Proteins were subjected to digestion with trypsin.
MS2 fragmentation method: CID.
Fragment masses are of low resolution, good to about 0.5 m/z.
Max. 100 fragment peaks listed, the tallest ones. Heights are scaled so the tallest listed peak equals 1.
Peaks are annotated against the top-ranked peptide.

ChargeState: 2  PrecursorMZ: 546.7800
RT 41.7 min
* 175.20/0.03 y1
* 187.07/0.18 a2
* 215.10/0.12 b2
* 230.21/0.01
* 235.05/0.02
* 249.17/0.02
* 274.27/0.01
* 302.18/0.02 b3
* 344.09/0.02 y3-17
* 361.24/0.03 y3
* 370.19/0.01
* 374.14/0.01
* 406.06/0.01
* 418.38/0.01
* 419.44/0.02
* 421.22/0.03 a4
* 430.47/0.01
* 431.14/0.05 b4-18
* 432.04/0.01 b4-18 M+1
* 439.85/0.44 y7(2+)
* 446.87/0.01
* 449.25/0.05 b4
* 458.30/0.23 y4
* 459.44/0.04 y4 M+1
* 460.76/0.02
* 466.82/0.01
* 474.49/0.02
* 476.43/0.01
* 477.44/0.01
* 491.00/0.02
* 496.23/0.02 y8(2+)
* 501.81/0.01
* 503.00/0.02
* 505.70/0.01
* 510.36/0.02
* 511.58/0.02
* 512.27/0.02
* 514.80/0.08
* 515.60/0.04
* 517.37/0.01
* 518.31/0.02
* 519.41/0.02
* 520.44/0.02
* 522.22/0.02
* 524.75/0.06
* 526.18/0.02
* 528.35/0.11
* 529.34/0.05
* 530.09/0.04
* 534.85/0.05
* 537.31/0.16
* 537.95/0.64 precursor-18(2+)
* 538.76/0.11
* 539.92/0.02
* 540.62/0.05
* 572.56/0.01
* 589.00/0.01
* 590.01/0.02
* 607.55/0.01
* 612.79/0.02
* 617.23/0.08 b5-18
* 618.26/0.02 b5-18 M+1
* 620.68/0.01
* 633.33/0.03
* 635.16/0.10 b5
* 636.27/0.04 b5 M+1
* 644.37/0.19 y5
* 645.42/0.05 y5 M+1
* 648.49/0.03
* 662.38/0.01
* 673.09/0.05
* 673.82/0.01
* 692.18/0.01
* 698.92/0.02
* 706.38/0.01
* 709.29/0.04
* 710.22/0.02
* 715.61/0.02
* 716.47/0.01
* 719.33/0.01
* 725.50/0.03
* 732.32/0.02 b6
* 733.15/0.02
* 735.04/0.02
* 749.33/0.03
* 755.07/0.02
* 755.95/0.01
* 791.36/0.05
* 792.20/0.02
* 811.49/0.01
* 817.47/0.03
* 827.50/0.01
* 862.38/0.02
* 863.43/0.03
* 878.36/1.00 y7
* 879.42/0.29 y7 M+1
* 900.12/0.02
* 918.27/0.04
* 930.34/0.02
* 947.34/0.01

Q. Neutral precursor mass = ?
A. Mass (neutral) 1091.545 Da, computed as (m/z − 1.00728) × 2.

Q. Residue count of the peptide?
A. The peptide has 9 residues.

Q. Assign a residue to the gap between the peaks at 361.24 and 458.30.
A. Spacing 97.06 -> proline (P), residue mass 97.05.

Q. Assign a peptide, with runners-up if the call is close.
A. TISM[+15.9949]WPSVR, 99%